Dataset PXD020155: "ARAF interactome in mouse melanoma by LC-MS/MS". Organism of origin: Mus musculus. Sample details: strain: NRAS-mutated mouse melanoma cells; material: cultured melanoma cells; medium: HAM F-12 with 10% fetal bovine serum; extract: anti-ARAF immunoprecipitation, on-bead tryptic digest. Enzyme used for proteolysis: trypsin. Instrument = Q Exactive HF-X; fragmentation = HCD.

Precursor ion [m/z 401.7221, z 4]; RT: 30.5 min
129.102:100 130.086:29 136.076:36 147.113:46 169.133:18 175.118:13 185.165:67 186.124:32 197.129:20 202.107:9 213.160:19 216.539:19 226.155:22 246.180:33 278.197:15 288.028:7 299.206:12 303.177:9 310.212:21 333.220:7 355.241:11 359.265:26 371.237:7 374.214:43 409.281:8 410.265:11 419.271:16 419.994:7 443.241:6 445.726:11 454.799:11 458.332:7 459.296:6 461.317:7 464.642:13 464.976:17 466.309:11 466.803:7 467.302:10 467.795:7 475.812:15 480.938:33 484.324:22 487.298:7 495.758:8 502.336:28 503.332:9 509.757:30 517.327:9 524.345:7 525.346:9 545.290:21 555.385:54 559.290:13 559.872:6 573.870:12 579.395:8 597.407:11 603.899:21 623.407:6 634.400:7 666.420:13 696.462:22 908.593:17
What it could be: {"YLRDADRQVLAQR": "99%"}
Mods: none | Chemical formula: C68H114N24O21 | Calculated monoisotopic mass: 1602.8590 Da | Error: +0.2 ppm | Backbone bonds with an ion: 8 of 12 | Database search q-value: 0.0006 | From protein: Calcineurin-binding protein cabin-1 (Cabin1, G3X8Q1) | Location: 1639-1651 | Protein's organism: Mus musculus | Observed mass: 1602.859 Da
Annotated peaks: 136.076 [immonium Y], 175.118 [y1], 303.177 [y2], 374.214 [y3], 443.241 [y11+++], 445.726 [b7++], 480.938 [y12+++], 487.298 [y4], 509.757 [b8++], 559.290 [b9++]